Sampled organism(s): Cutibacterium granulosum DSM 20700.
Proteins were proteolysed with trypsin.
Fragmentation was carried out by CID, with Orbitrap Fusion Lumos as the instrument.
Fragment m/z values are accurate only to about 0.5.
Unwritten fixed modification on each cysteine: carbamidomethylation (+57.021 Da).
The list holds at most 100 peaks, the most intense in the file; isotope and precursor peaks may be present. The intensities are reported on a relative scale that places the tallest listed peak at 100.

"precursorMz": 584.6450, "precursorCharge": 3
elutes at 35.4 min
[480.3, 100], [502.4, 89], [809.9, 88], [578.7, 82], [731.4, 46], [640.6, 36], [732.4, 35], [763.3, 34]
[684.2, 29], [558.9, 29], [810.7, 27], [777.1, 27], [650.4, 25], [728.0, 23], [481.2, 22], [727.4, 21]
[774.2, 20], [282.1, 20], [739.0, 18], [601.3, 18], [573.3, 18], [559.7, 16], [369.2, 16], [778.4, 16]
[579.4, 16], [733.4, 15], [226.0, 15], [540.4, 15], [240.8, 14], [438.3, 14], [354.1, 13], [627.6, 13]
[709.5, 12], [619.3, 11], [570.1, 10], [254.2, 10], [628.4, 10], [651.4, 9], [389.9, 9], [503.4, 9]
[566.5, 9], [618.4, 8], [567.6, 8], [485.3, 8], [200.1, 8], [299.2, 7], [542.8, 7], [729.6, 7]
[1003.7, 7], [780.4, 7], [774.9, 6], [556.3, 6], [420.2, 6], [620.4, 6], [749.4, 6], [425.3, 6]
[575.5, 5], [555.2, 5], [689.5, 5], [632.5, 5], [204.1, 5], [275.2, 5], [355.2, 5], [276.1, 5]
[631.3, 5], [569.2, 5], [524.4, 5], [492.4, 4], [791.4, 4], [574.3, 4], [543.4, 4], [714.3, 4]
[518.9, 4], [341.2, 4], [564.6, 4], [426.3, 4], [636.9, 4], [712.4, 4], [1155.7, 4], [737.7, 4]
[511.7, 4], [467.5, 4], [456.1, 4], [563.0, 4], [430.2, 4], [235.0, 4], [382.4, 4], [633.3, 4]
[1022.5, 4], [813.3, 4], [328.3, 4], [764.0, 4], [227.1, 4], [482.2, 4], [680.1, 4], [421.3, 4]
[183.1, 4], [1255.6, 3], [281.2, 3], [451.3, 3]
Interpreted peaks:
y4	480.3
y4^2	240.8
y5	579.4
y6	650.4
y7	778.4
y7^2	389.9
y9	1003.7
y9^2	502.4
y10^2	558.9
y11^2	640.6
y12^2	684.2
y13^2	727.4
y14^2	777.1
b2	200.1
b3	299.2
b7	749.4
b12^2	636.9
b3-NH3	282.1
b4-NH3	369.2
b6-H2O	618.4
b6-NH3	619.3
b7-H2O	731.4
parent-H2O^3	578.7
y4 M+1	481.2
b6-NH3 M+1	620.4
y6 M+1	651.4
Best match: QAVSSYLPQQAVPHAR
Reliability: almost certain, 99%
Elemental formula: C77H122N24O23
Calculated mass: 1750.9115 Da
Precursor mass error: +1.0 ppm
Matched intensity: 49%
Bonds covered: 10 of 15
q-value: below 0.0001
Residues whose order the peaks leave open: Q1-A2, P8-Q9, P13-R16